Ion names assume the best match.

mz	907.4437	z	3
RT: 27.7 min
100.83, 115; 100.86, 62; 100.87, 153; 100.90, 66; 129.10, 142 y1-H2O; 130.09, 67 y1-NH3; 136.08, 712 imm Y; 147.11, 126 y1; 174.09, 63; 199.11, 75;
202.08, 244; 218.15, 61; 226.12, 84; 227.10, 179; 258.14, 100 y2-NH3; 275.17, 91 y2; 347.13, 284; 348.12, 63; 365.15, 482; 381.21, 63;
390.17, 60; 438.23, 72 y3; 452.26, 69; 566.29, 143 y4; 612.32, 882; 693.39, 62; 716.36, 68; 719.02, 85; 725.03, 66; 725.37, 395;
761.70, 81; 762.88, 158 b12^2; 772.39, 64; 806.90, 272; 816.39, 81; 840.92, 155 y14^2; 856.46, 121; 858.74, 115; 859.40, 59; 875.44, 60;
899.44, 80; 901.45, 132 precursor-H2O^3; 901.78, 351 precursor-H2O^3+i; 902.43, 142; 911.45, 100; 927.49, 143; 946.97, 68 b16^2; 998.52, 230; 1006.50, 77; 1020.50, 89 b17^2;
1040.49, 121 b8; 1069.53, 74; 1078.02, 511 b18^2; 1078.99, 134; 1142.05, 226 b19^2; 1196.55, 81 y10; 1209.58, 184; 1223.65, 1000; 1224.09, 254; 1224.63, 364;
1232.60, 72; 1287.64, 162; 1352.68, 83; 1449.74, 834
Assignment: FRMAELYEARKEPAEAFDQYQK
Chance of being right: 90%
Competing matches: none found
Calculated mass: 2719.3064 Da
Mass error: +1.0 ppm
Share of listed intensity explained: 28%
Bonds covered: 8 of 21
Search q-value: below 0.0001
Protein match: Tetratricopeptide TPR_2 repeat protein (Amuc_0610, B2UPH0)
Organism: Akkermansia muciniphila
Order taken from the database: F1-E8, A9-E12, P13-A16
Looks chimeric with: NSYPEPQAAYQIAYAK, charge 2, m/z 907.44; its peaks: 202.08 is b2 | 218.15 is y2 | 365.15 is b3 | 381.21 is y3 | 693.39 is y6 | 856.46 is y7 | 927.49 is y8 | 1352.68 is y12 | 1449.74 is y13

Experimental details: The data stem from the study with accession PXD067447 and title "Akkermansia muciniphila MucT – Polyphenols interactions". The sample was taken from Akkermansia muciniphila ATCC BAA-835. The sample: strain: MucT (ATCC BAA-835); material: cells; medium: basal medium; treatment: vehicle control; time: 21 h. Protein cleavage by trypsin. Mass spectrometer Orbitrap Exploris 480, fragmentation HCD.